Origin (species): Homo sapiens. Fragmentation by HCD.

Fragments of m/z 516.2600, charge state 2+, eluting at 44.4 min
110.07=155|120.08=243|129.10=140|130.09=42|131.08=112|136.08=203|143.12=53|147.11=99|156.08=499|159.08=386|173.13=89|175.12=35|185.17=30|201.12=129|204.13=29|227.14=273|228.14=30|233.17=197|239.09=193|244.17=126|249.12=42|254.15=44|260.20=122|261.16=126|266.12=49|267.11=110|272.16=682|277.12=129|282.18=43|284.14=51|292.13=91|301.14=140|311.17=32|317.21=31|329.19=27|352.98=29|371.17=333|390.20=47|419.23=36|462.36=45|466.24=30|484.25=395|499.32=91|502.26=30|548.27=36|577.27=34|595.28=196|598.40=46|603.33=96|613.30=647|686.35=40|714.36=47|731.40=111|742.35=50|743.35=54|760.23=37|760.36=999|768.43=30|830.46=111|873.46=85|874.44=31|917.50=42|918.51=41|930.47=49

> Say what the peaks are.
110.07 = Imm-H, 120.08 = Imm-F, 131.08 = a2, 156.08 = y1, 159.08 = b2, 173.13 = internal LS-28, 201.12 = internal LS, 233.17 = internal LF-28, 244.17 = a3, 249.12 = internal FE-28, 254.15 = b3-18, 261.16 = internal LF, 266.12 = y2-18, 267.11 = y2-17, 272.16 = b3, 277.12 = internal FE, 284.14 = y2, 371.17 = y3, 390.20 = internal LFE, 419.23 = b4, 466.24 = y4-18, 484.25 = y4, 548.27 = b5, 595.28 = y5-18, 613.30 = y5, 742.35 = y6-18, 760.36 = y6, 930.47 = y8

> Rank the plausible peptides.
TGLFELSQH
Match probability: 90%